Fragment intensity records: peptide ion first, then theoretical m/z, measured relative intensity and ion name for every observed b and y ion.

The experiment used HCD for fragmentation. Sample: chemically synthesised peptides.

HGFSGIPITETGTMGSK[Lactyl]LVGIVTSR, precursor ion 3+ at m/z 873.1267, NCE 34
175.119:34% <y1>
195.088:7% <b2>
262.151:9% <y2>
342.156:4% <b3>
348.677:6% <b7²⁺>
363.199:25% <y3>
405.219:3% <b8²⁺>
462.267:44% <y4>
486.210:9% <b5>
570.788:5% <b11²⁺>
575.351:9% <y5>
599.294:91% <b6>
599.299:91% <b12²⁺>
632.373:100% <y6>
660.371:4% <y12²⁺>
731.441:54% <y7>
809.430:21% <b8>
844.525:37% <y8>
910.478:10% <b9>
1039.521:17% <b10>
1044.641:11% <y9>
1131.673:16% <y10>
1140.568:4% <b11>
1188.695:44% <y11>
1197.590:6% <b12>
1298.638:8% <b13>
1319.735:9% <y12>
1429.678:4% <b14>
1477.804:8% <y14>
1486.699:6% <b15>
1573.732:11% <b16>

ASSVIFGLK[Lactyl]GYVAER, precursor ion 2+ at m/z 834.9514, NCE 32
175.119:37% <y1>
246.108:6% <b3>
345.177:19% <b4>
375.199:10% <y3>
447.738:1% <y7²⁺>
474.267:8% <y4>
532.790:1% <y9²⁺>
598.322:13% <b11²⁺>
605.329:1% <b6>
606.325:5% <y10²⁺>
637.330:100% <y5>
683.374:10% <b13²⁺>
694.352:23% <y6>
747.896:1% <b14²⁺>
799.433:7% <y14²⁺>
894.468:14% <y7>
975.551:1% <b9>
1007.552:2% <y8>
1032.572:20% <b10>
1064.573:37% <y9>
1195.636:1% <b11>
1211.642:34% <y10>
1324.726:10% <y11>
1365.741:40% <b13>
1423.794:1% <y12>

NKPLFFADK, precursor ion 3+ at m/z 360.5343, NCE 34
147.113:100% <y1>
240.626:5% <y4²⁺>
243.145:24% <b2>
262.140:95% <y2>
333.177:82% <y3>
453.282:33% <b4>
480.245:49% <y4>
600.350:4% <b5>
627.314:7% <y5>

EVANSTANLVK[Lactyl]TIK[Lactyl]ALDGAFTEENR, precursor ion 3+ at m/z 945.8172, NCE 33
175.119:11% <y1>
229.118:12% <b2>
289.162:21% <y2>
300.155:7% <b3>
398.185:1% <y6²⁺>
414.198:4% <b4>
418.204:16% <y3>
501.230:4% <b5>
547.247:15% <y4>
600.317:3% <b11²⁺>
602.278:2% <b6>
648.295:29% <y5>
650.841:1% <b12²⁺>
673.315:3% <b7>
711.847:1% <y12²⁺>
787.358:7% <b8>
795.363:40% <y6>
807.441:1% <b14²⁺>
866.400:19% <y7>
900.442:18% <b9>
923.422:100% <y8>
999.511:13% <b10>
1038.449:72% <y9>
1094.578:1% <b20²⁺>
1151.533:48% <y10>
1199.627:5% <b11>
1222.570:58% <y11>
1300.674:3% <b12>
1413.758:2% <b13>
1422.686:38% <y12>
1535.770:7% <y13>
1636.818:8% <y14>
1836.934:2% <y15>
1936.002:1% <y16>

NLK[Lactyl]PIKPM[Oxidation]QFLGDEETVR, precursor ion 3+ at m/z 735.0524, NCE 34
175.119:48% <y1>
228.134:21% <b2>
274.187:3% <y2>
375.235:13% <y3>
428.250:100% <b3>
504.278:12% <y4>
633.320:48% <y5>
670.811:3% <y11²⁺>
719.338:45% <y12²⁺>
748.347:15% <y6>
783.385:55% <y13²⁺>
805.369:98% <y7>
839.927:7% <y14²⁺>
850.440:4% <b14²⁺>
888.453:84% <y15²⁺>
918.453:58% <y8>
988.512:27% <y16²⁺>
1065.521:39% <y9>
1193.580:22% <y10>
1340.615:5% <y11>
1437.668:83% <y12>

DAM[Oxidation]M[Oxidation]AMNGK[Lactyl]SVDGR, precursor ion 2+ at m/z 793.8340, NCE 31
175.119:28% <y1>
187.071:1% <b2>
232.140:57% <y2>
334.107:64% <b3>
347.167:46% <y3>
446.236:39% <y4>
481.142:29% <b4>
533.268:58% <y5>
552.179:39% <b5>
627.284:6% <y11²⁺>
683.220:9% <b6>
733.384:11% <y6>
790.405:64% <y7>
904.448:97% <y8>
1035.489:100% <y9>
1106.526:50% <y10>
1141.432:1% <b10>
1253.561:6% <y11>

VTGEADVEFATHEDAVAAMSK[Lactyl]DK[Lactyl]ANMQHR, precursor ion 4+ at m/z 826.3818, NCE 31
175.119:45% <y1>
201.123:100% <b2>
258.145:18% <b3>
286.142:9% <y4²⁺>
312.178:45% <y2>
343.164:6% <y5²⁺>
378.682:1% <y6²⁺>
387.187:17% <b4>
440.236:25% <y3>
453.554:1% <y10³⁺>
478.740:19% <y7²⁺>
536.254:15% <y8²⁺>
544.592:5% <y13³⁺>
571.277:19% <y4>
573.251:7% <b6>
636.312:9% <y9²⁺>
679.828:21% <y10²⁺>
685.320:32% <y5>
728.337:7% <y18³⁺>
745.348:18% <y11²⁺>
756.357:48% <y6>
762.020:13% <y19³⁺>
780.867:14% <y12²⁺>
785.699:17% <y20³⁺>
786.844:6% <b15²⁺>
801.362:2% <b8>
816.385:20% <y13²⁺>
834.721:33% <y21³⁺>
836.378:2% <b16²⁺>
873.402:1% <b24³⁺>
877.736:15% <y22³⁺>
901.438:8% <y15²⁺>
910.759:9% <y23³⁺>
911.417:17% <b25³⁺>
948.431:3% <b9>
949.101:13% <y24³⁺>
956.473:21% <y7>
958.951:9% <y16²⁺>
972.780:23% <y25³⁺>
1015.794:3% <y26³⁺>
1016.452:7% <b20²⁺>
1019.468:2% <b10>
1023.473:11% <y17²⁺>
1034.801:22% <y27³⁺>
1043.469:1% <b28³⁺>
1068.484:9% <y28³⁺>
1071.500:43% <y8>
1092.002:19% <y18²⁺>
1116.510:7% <b21²⁺>
1142.526:14% <y19²⁺>
1178.044:15% <y20²⁺>
1251.579:16% <y21²⁺>
1257.575:1% <b12>
1271.616:19% <y9>
1316.100:10% <y22²⁺>
1358.648:24% <y10>
1365.634:2% <y23²⁺>
1489.689:17% <y11>
1501.644:1% <b14>
1560.726:4% <y12>
1572.681:4% <b15>
1631.763:9% <y13>
1730.831:2% <y14>
1742.787:2% <b17>
1801.868:3% <y15>

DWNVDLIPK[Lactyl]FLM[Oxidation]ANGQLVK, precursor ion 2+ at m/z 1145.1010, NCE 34
147.113:22% <y1>
246.181:10% <y2>
302.114:100% <b2>
416.156:74% <b3>
515.225:42% <b4>
544.345:19% <y5>
630.252:31% <b5>
658.388:19% <y6>
729.425:24% <y7>
743.336:22% <b6>
1433.782:61% <y12>

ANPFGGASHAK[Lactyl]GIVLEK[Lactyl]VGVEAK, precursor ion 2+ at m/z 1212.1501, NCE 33
147.113:20% <y1>
186.087:28% <b2>
218.150:39% <y2>
283.140:10% <b3>
347.193:44% <y3>
430.208:11% <b4>
446.261:16% <y4>
503.282:100% <y5>
602.351:46% <y6>
615.289:10% <b7>
802.467:31% <y7>
839.379:25% <b9>
861.493:10% <y15²⁺>
910.417:36% <b10>
931.509:19% <y8>
997.549:21% <y19²⁺>
1044.594:24% <y9>
1110.533:27% <b11>
1119.610:42% <y21²⁺>
1143.662:24% <y10>
1167.554:19% <b12>
1280.638:36% <b13>
1313.767:36% <y12>
1379.707:33% <b14>
1492.791:24% <b15>
1513.884:17% <y13>
1584.921:29% <y14>
1621.833:19% <b16>
1821.949:11% <b17>

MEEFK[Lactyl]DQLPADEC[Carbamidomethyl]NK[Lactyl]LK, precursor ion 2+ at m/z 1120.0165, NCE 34
147.113:11% <y1>
260.197:12% <y2>
261.090:99% <b2>
390.133:100% <b3>
460.313:27% <y3>
537.201:22% <b4>
574.356:28% <y4>
737.317:14% <b5>
852.344:28% <b6>
980.403:13% <b7>
1093.487:9% <b8>

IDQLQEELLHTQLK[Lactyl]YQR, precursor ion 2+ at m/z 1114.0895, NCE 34
175.119:26% <y1>
229.118:14% <b2>
303.178:10% <y2>
357.177:84% <b3>
466.241:23% <y3>
470.261:17% <b4>
573.307:4% <y8²⁺>
598.320:7% <b5>
666.357:22% <y4>
727.362:6% <b6>
779.441:17% <y5>
815.433:5% <y12²⁺>
856.405:10% <b7>
907.500:22% <y6>
936.005:6% <y14²⁺>
969.489:6% <b8>
1000.034:4% <y15²⁺>
1008.547:62% <y7>
1145.606:100% <y8>
1219.632:7% <b10>
1258.690:52% <y9>
1371.774:35% <y10>
1500.817:29% <y11>
1629.859:25% <y12>
1757.918:16% <y13>
1871.002:6% <y14>

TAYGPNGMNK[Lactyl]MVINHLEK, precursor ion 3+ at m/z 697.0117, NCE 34
147.113:57% <y1>
173.092:100% <b2>
276.155:14% <y2>
336.155:12% <b3>
377.216:7% <y6²⁺>
389.239:27% <y3>
393.177:18% <b4>
492.271:11% <y8²⁺>
526.298:46% <y4>
640.341:73% <y5>
649.350:19% <y10²⁺>
743.381:27% <y12²⁺>
753.425:79% <y6>
852.494:78% <y7>
983.534:68% <y8>
1183.650:25% <y9>
1297.693:27% <y10>
1485.755:10% <y12>

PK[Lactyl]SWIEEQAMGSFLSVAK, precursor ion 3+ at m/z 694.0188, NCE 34
147.113:21% <y1>
218.150:21% <y2>
298.176:39% <b2>
317.218:12% <y3>
342.689:8% <b5²⁺>
385.208:22% <b3>
404.250:24% <y4>
407.211:8% <b6²⁺>
471.732:13% <b7²⁺>
571.280:58% <b9²⁺>
571.287:58% <b4>
664.403:16% <y6>
684.372:56% <b5>
751.435:21% <y7>
808.456:100% <y8>
813.414:58% <b6>
848.424:19% <y15²⁺>
939.497:52% <y9>
942.457:21% <b7>
1010.534:37% <y10>